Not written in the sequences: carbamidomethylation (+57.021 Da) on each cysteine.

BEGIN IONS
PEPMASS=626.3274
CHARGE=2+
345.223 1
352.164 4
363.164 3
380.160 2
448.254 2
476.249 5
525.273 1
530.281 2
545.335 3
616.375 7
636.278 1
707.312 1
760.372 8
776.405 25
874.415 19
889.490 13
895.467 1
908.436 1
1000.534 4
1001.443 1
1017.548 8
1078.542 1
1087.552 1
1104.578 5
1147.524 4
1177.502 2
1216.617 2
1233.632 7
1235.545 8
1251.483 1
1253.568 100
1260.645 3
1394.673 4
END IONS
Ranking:
1) FSQICAK(+72.02)AVR	probable
Modifications: lactylation on K7
Bond coverage: 7 of 9
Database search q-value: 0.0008
Protein match: ATP synthase F(1) complex subunit epsilon, mitochondrial (Atp5f1e, P56382)
Precursor neutral mass: 1250.640 Da
Order taken from the database: A8-R10
Peak annotations: y3 (345.223); b3 (363.164); a4 (448.254); b4 (476.249); y4 (545.335); y5 (616.375); b5 (636.278); b6 (707.312); y6 (776.405); y7 (889.490); y8 (1017.548); y9-NH3 (1087.552); y9 (1104.578)

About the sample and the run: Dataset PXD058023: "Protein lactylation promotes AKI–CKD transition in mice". organism=Mus musculus. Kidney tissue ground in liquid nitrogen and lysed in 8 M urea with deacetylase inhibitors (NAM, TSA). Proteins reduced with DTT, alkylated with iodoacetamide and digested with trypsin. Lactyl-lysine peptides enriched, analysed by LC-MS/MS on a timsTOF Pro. Recorded for this sample: material: kidney. Protein cleavage by trypsin. Spectra were acquired on timsTOF Pro. Charge deconvolution was applied to those fragments whose charge was readable.